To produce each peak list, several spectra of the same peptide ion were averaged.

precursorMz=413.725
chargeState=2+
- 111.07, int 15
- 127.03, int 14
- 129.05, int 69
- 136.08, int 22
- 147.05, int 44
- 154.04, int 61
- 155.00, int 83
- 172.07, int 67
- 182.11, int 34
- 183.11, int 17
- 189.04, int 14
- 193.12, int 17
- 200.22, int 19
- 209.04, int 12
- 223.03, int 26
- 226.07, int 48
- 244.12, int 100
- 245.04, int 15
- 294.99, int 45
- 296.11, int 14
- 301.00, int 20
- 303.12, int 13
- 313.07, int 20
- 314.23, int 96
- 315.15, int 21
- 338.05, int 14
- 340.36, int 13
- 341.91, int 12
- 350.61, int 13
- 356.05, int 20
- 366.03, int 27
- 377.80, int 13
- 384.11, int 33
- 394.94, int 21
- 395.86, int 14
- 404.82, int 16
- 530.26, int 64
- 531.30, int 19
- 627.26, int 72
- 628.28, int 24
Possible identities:
1) QAPGASAPK | secure, 99%
Molecular formula: C35H59N11O12 | Matched intensity: 53% | Stretches of unproven order: Q1-A2, G4-S6
Identified fragments:
y1-H2O	129.05
y1	147.05
a2	172.07
b2-H2O	182.11
y2-H2O	226.07
y2	244.12
y7++	314.23
y3	315.15
prec-H2O++	404.82
y6	530.26
y6 isotope	531.30
y7	627.26
y7 isotope	628.28

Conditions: Organism of origin: Zea mays. MS2 fragmentation method: HCD. Fragment masses are of low resolution, good to about 0.5 m/z.